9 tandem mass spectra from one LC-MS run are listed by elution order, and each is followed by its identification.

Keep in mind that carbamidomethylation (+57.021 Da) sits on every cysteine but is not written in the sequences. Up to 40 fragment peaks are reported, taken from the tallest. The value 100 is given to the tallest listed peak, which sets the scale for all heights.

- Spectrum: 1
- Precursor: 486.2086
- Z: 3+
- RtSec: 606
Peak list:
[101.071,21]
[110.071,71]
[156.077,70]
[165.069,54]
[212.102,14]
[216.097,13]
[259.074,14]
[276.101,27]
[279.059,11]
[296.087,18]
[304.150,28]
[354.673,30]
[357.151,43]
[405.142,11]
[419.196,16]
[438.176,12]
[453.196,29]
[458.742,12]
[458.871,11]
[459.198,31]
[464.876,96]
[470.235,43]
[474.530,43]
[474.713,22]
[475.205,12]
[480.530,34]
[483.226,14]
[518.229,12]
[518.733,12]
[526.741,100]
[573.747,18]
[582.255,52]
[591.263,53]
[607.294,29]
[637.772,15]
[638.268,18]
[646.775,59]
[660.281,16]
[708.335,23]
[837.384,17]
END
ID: M[Oxidation]QESQETHISNH - 0.99
Cleavages seen: 9 of 11; Precursor neutral mass: 1455.604 Da
Peak identities: 101.071 (imm(Q)); 110.071 (imm(H)); 156.077 (y1+); 212.102 (b2-CH4SO+); 216.097 (int SQ); 259.074 (b2-NH3+); 276.101 (b2+); 304.150 (y5++); 354.673 (y6++); 357.151 (y3+); 405.142 (b3+); 419.196 (y7++); 464.876 (parent-CH4SO+++); 470.235 (y4+); 474.713 (y8-NH3++); 480.530 (parent-NH3+++); 483.226 (y8++); 518.229 (y9-NH3++); 518.733 (y9-NH3++ iso1); 526.741 (y9++); 582.255 (y10-H2O++); 591.263 (y10++); 607.294 (y5+); 646.775 (y11-NH3++); 708.335 (y6+); 837.384 (y7+)

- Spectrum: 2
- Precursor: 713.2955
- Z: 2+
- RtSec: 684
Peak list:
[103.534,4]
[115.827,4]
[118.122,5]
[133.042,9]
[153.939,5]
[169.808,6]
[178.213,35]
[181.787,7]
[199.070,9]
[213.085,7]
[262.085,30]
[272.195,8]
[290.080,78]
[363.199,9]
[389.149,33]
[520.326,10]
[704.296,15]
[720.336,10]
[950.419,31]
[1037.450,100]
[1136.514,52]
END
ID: CEVSTENDQSTR - 0.90
Cleavages seen: 4 of 11; Precursor neutral mass: 1424.576 Da
Peak identities: 133.042 (a1+); 262.085 (a2+); 290.080 (b2+); 363.199 (y3+); 389.149 (b3+); 704.296 (parent-H2O++); 950.419 (y8+); 1037.450 (y9+); 1136.514 (y10+)

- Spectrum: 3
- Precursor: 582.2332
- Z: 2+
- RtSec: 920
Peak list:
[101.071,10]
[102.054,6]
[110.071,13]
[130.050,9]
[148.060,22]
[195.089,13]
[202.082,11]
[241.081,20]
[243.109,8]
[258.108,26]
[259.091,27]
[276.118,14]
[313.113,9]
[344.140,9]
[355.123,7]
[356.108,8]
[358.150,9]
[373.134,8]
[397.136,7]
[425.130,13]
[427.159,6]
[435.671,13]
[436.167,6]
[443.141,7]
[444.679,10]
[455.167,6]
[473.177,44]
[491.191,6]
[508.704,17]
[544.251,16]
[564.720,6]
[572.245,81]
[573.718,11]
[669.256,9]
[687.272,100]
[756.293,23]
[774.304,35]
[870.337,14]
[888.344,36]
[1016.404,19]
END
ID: HGYDVDSNQE - 0.99
Cleavages seen: 8 of 9; Precursor neutral mass: 1162.452 Da
Peak identities: 101.071 (imm(Q)); 102.054 (imm(E)); 110.071 (imm(H)); 130.050 (y1-H2O+); 148.060 (y1+); 195.089 (b2+); 202.082 (int SN); 243.109 (int NQ); 258.108 (y2-H2O+); 259.091 (y2-NH3+); 276.118 (y2+); 344.140 (b6++); 358.150 (b3+); 373.134 (y3-NH3+); 435.671 (b8-H2O++); 436.167 (b8-NH3++); 444.679 (b8++); 455.167 (b4-H2O+); 473.177 (b4+); 508.704 (b9++); 544.251 (a5+); 572.245 (b5+); 573.718 (parent-NH3++); 669.256 (b6-H2O+); 687.272 (b6+); 756.293 (b7-H2O+); 774.304 (b7+); 870.337 (b8-H2O+); 888.344 (b8+); 1016.404 (b9+)

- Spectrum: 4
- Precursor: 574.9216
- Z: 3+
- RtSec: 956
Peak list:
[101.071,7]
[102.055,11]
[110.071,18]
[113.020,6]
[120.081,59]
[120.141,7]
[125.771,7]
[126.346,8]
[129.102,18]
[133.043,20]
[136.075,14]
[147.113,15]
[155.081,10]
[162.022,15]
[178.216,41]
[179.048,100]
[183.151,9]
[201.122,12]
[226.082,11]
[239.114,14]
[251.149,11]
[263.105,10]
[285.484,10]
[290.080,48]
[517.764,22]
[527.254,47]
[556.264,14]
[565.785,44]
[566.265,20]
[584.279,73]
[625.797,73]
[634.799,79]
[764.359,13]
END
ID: THVRTQNSENTFEC - 0.90
Cleavages seen: 5 of 13; Precursor neutral mass: 1721.743 Da
Peak identities: 101.071 (imm(Q)); 102.055 (imm(E)); 110.071 (imm(H)); 120.081 (imm(F)); 133.043 (imm(C(cam))); 179.048 (y1+); 239.114 (b2+); 290.080 (y2-H2O+); 527.254 (b9++); 584.279 (b10++); 625.797 (b11-H2O++); 634.799 (b11++)

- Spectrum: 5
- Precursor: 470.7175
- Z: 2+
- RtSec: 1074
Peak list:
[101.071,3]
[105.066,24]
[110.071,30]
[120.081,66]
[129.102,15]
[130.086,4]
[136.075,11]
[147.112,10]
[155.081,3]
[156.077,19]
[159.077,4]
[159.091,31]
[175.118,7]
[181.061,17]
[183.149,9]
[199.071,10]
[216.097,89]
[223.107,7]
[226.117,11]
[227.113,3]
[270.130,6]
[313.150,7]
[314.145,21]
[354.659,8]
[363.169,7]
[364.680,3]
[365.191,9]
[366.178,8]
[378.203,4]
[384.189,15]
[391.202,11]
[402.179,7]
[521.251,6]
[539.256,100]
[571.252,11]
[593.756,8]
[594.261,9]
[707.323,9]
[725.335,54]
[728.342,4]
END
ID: SQWPQSAH - 0.99
Cleavages seen: 5 of 7; Precursor neutral mass: 939.420 Da
Peak identities: 101.071 (imm(Q)); 110.071 (imm(H)); 156.077 (y1+); 159.077 (int SA); 159.091 (imm(W)); 199.071 (b2-NH3+); 216.097 (b2+); 226.117 (int PQ); 227.113 (y2+); 270.130 (y5++); 313.150 (int PQS); 314.145 (y3+); 354.659 (y6-NH3++); 363.169 (y6++); 384.189 (int PQSA); 402.179 (b3+); 521.251 (y5-H2O+); 539.256 (y5+); 707.323 (y6-H2O+); 725.335 (y6+)

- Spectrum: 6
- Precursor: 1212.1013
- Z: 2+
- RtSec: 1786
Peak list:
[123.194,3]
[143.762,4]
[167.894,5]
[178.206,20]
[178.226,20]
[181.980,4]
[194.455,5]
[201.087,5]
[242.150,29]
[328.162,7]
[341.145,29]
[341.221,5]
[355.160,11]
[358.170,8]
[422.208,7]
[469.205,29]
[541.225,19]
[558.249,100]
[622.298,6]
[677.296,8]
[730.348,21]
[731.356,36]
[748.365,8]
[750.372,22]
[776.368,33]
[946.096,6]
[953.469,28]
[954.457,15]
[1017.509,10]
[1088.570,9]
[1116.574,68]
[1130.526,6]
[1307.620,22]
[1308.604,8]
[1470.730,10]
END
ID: AAVVPQEHQGVPQEPQGLPDQQA - 0.90
Cleavages seen: 6 of 22; Precursor neutral mass: 2422.188 Da
Peak identities: 201.087 (y2-NH3+); 242.150 (b3+); 328.162 (y3-H2O+); 341.145 (int PDQ); 341.221 (b4+); 355.160 (int PQE); 422.208 (int HQGV); 469.205 (int PDQQ); 541.225 (y5-NH3+); 558.249 (y5+); 677.296 (int PQEHQG); 953.469 (y9+); 954.457 (y9+ iso1); 1017.509 (b10+); 1088.570 (a11+); 1116.574 (b11+); 1307.620 (y12+); 1308.604 (y12+ iso1); 1470.730 (b14+)

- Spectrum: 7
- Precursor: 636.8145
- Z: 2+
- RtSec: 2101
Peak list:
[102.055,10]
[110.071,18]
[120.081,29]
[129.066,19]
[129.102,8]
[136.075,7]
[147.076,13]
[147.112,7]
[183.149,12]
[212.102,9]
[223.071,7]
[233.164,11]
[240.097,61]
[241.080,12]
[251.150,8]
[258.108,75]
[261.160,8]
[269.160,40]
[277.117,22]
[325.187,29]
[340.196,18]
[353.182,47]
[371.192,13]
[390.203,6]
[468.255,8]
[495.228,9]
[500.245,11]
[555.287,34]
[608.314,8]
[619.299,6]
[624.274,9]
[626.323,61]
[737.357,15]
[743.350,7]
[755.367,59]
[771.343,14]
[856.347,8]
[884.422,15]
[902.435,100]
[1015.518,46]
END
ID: EQIFEASQAHL - 0.99
Cleavages seen: 8 of 10; Precursor neutral mass: 1271.614 Da
Peak identities: 102.055 (a1+); 110.071 (imm(H)); 120.081 (imm(F)); 233.164 (int IF-CO); 240.097 (b2-H2O+); 241.080 (b2-NH3+); 251.150 (y2-H2O+); 258.108 (b2+); 261.160 (int IF); 269.160 (y2+); 277.117 (int FE); 340.196 (y3+); 353.182 (b3-H2O+); 371.192 (b3+); 390.203 (int IFE); 468.255 (y4+); 500.245 (b4-H2O+); 555.287 (y5+); 608.314 (y6-H2O+); 626.323 (y6+); 737.357 (y7-H2O+); 755.367 (y7+); 884.422 (y8-H2O+); 902.435 (y8+); 1015.518 (y9+)

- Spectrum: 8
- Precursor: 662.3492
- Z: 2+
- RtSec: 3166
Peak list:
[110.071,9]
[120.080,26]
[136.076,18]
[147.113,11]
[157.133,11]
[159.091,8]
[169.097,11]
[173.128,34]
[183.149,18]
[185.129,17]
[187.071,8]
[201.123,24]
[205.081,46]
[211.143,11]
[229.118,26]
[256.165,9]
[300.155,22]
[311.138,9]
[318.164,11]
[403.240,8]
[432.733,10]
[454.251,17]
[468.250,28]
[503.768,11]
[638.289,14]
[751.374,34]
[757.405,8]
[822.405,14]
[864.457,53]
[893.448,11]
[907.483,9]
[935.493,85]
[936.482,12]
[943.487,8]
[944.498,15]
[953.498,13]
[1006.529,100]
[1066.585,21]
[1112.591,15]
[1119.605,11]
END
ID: ASNLHDLLAALDA - 0.99
Cleavages seen: 6 of 12; Precursor neutral mass: 1322.684 Da
Peak identities: 110.071 (imm(H)); 157.133 (int LA-CO); 185.129 (int LA); 187.071 (y2-H2O+); 201.123 (int DL-CO); 205.081 (y2+); 229.118 (int DL); 256.165 (int LAA); 300.155 (y3-H2O+); 311.138 (b6-NH3++); 318.164 (y3+); 432.733 (b8++); 468.250 (b9++); 503.768 (b10++); 638.289 (b6+); 751.374 (b7+); 864.457 (b8+); 935.493 (b9+); 936.482 (b9+ iso1); 1006.529 (b10+); 1119.605 (b11+)

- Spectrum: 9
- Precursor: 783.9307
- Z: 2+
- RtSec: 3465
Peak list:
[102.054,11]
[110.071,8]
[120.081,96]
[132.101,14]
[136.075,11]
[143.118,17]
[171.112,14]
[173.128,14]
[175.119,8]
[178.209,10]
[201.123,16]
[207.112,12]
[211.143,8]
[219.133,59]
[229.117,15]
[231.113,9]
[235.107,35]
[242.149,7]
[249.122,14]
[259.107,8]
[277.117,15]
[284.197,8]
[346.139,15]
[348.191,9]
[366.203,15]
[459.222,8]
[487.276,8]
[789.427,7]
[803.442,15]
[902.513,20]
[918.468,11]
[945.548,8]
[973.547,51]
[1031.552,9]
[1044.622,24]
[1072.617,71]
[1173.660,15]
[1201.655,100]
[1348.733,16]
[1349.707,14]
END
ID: GLLTFRDVAVEFSL - 0.99
Cleavages seen: 9 of 13; Precursor neutral mass: 1565.847 Da
Peak identities: 102.054 (imm(E)); 120.081 (imm(F)); 132.101 (y1+); 143.118 (a2+); 171.112 (b2+); 201.123 (y2-H2O+); 207.112 (int FS-CO); 219.133 (y2+); 229.117 (int VE); 231.113 (int TF-H2O); 235.107 (int FS); 249.122 (int TF); 259.107 (int EF-H2O); 277.117 (int EF); 284.197 (b3+); 348.191 (y3-H2O+); 366.203 (y3+); 487.276 (b9++); 803.442 (b7+); 902.513 (b8+); 945.548 (a9+); 973.547 (b9+); 1044.622 (a10+); 1072.617 (b10+); 1173.660 (a11+); 1201.655 (b11+); 1348.733 (b12+)

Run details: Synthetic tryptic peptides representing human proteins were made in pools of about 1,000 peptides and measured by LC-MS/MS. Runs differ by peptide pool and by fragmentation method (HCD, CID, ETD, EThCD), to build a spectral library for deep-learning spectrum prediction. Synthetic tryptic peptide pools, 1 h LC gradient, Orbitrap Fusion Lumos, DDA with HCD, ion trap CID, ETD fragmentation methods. The sample: run type: standard; material: synthetic tryptic peptide pool. The spectra were recorded with HCD fragmentation. The peptides are synthetic standards.